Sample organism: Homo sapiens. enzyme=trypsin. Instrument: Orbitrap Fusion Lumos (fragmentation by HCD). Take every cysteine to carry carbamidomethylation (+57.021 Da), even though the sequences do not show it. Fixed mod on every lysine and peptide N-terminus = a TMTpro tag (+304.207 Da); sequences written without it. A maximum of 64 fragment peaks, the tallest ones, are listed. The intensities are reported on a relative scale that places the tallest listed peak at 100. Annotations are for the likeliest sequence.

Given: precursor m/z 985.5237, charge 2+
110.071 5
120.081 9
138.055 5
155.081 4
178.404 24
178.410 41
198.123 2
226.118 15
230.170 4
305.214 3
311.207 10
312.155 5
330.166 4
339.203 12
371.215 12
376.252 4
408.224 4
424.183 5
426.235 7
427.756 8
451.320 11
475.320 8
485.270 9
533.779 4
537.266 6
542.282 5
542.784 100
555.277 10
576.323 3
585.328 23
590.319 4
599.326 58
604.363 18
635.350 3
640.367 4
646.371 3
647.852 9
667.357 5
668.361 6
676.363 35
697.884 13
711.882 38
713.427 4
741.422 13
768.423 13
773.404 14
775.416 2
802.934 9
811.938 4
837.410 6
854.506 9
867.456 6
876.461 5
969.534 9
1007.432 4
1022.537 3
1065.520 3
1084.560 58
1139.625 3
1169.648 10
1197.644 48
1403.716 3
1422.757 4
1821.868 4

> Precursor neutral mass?
M = (m/z − 1.00728) × 2 = 1969.033 Da.

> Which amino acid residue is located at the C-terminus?
That is serine (S).

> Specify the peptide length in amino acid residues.
Residues: 16.

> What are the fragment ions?
773.404 (y8) | 376.252 (b1) | 475.320 (b2) | 604.363 (b3) | 741.422 (b4) | 854.506 (b5) | 969.534 (b6) | 1084.560 (b7) | 1197.644 (b8) | 599.326 (b8²⁺) | 647.852 (b9²⁺) | 1422.757 (b11) | 711.882 (b11²⁺) | 768.423 (b12²⁺) | 811.938 (b13²⁺) | 876.461 (b14²⁺) | 330.166 (y3-H2O) | 590.319 (b8-H2O²⁺) | 667.357 (b10-H2O²⁺) | 802.934 (b13-H2O²⁺) | 867.456 (b14-H2O²⁺) | 713.427 (a4) | 1169.648 (a8) | 155.081 (int. PG) | 226.118 (int. PGA) | 339.203 (int. LPGA) | 426.235 (int. PGALS) | 555.277 (int. PGALSE) | 110.071 (immonium H) | 305.214 (intact tag)

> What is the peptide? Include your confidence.
AVEHLDDLPGALSELS 99%

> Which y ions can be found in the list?
y8.

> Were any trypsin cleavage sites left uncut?
Zero missed sites.

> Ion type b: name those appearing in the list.
b1, b2, b3, b4, b5, b6, b7, b8, b9, b11, b12, b13 and b14.

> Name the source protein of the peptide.
Hemoglobin subunit alpha (HBA, P01966, Bos taurus), residues 70 to 85.